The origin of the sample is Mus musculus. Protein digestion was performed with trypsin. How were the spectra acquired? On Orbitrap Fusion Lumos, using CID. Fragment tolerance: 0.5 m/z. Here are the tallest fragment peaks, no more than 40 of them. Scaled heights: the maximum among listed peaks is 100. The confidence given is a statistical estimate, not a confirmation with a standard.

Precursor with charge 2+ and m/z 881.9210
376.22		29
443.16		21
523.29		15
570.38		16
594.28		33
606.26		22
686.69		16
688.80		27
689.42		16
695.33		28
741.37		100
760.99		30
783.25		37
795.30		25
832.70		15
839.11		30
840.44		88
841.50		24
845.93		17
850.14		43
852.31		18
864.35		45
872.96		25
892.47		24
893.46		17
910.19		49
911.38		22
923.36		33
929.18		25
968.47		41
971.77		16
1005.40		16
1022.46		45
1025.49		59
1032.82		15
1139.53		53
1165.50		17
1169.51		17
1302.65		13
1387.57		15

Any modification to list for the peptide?
Yes, acetylation on the N-terminus, oxidation on M11, oxidation on M13 and a TMT 6/10/11-plex tag on K14.

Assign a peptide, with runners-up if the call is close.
{"(+42.01)-SIMSYNGGAVM(+15.99)AM(+15.99)K(+229.16)": "almost certain"}

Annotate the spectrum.
y1+ = 376.22, y2+ = 523.29, y3+ = 594.28, y4+ = 741.37, y5+ = 840.44, y7+ = 968.47, y8+ = 1025.49, y9+ = 1139.53, y9++ = 570.38, y10+ = 1302.65, y11++ = 695.33, y12++ = 760.99, b7+ = 795.30, b8+ = 852.31, b9+ = 923.36, b10+ = 1022.46, b11+ = 1169.51, b13+ = 1387.57, b4-H2O+ = 443.16, b5-H2O+ = 606.26, b10-NH3+ = 1005.40, precursor-H2O++ = 872.96, y5+ iso1 = 841.50

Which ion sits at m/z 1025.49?
The peak at m/z 1025.49 is assigned to y8+, which represents the last 8 residues (GGAVMAMK), charge 1+.

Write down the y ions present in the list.
y1, y2, y3, y4, y5, y7, y8, y9, y10, y11 and y12.